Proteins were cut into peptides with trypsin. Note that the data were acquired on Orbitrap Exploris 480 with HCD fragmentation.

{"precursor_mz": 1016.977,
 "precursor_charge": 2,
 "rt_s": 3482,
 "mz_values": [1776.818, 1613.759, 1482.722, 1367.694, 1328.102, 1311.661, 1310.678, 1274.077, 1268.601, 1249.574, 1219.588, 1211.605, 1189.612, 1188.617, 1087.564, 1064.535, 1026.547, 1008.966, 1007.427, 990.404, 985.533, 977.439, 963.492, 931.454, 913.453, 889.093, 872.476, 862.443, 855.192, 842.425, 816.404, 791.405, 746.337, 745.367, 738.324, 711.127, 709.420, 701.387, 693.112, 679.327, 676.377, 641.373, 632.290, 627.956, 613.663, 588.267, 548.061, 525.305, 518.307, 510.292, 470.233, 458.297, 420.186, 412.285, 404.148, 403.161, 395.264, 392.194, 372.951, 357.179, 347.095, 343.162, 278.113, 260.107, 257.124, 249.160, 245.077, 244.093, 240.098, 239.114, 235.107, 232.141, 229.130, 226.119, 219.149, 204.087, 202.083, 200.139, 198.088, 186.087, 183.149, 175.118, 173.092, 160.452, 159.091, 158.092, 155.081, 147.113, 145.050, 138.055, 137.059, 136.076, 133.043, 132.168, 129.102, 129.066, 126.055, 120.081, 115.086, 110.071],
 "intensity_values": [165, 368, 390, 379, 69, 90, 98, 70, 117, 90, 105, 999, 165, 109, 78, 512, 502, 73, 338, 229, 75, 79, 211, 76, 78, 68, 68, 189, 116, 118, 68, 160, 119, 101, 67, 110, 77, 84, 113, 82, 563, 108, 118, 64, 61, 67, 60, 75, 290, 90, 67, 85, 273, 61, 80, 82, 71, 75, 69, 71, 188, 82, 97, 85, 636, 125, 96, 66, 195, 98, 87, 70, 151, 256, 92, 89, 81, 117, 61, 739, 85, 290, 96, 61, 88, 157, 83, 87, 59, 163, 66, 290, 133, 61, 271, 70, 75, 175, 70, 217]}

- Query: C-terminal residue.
  Arginine (R).

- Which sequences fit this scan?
  * NAAYMDGVFTTADGTPFVR (99%)

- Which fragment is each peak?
  175.118	y(1)
518.307	y(4)
676.377	y(6)
791.405	y(7)
862.443	y(8)
963.492	y(9)
1064.535	y(10)
1211.605	y(11)
1310.678	y(12)
1367.694	y(13)
1482.722	y(14)
1613.759	y(15)
1776.818	y(16)
186.087	b(2)
257.124	b(3)
420.186	b(4)
239.114	b(3)-H2O
240.098	b(3)-NH3
403.161	b(4)-NH3
158.092	a(2)
229.130	a(3)
392.194	a(4)
155.081	int TA-H2O
173.092	int TA
235.107	int AY
244.093	int ADG
120.081	immonium F
136.076	immonium Y

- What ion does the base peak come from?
  m/z 1211.605 is identified as y(11), representing the last 11 residues (FTTADGTPFVR), charge 1+.